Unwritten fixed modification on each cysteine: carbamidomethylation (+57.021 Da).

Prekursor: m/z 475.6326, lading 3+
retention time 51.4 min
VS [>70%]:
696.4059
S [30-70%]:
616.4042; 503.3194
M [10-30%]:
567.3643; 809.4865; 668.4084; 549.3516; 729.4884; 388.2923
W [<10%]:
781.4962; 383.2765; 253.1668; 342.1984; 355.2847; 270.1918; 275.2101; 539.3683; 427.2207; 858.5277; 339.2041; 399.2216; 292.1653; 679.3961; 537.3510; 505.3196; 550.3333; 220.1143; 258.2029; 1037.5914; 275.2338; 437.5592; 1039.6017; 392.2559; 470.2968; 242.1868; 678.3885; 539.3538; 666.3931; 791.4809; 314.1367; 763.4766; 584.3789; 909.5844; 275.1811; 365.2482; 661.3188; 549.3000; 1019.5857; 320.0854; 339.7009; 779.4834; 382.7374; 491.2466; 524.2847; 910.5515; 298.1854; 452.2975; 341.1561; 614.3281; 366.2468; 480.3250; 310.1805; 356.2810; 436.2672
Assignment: IRLPSELIDLKK - low / LRLPSELIDLKK - low
The I/L forms fit the peaks equally well.
Neutral mass: 1423.876 Da
Peak identities for the first candidate: 275.2101 (y2) | 388.2923 (y3) | 503.3194 (y4) | 616.4042 (y5) | 729.4884 (y6) | 365.2482 (y6++) | 858.5277 (y7) | 270.1918 (b2) | 383.2765 (b3) | 480.3250 (b4) | 567.3643 (b5) | 696.4059 (b6) | 809.4865 (b7) | 1037.5914 (b9) | 253.1668 (b2-NH3) | 366.2468 (b3-NH3) | 549.3516 (b5-H2O) | 550.3333 (b5-NH3) | 275.1811 (b5-H2O++) | 678.3885 (b6-H2O) | 339.7009 (b6-H2O++) | 791.4809 (b7-H2O) | 1019.5857 (b9-H2O) | 355.2847 (a3) | 539.3683 (a5) | 668.4084 (a6) | 781.4962 (a7) | 242.1868 (int LK) | 314.1367 (int PSE) | 427.2207 (int LPSE) | 470.2968 (int IDLK)

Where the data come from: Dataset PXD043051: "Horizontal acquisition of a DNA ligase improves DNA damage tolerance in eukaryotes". Source species: Adineta vaga. Recorded for this sample: material: whole animal soluble protein extract. The protein sample was treated with trypsin for digestion. MS instrument: timsTOF Pro.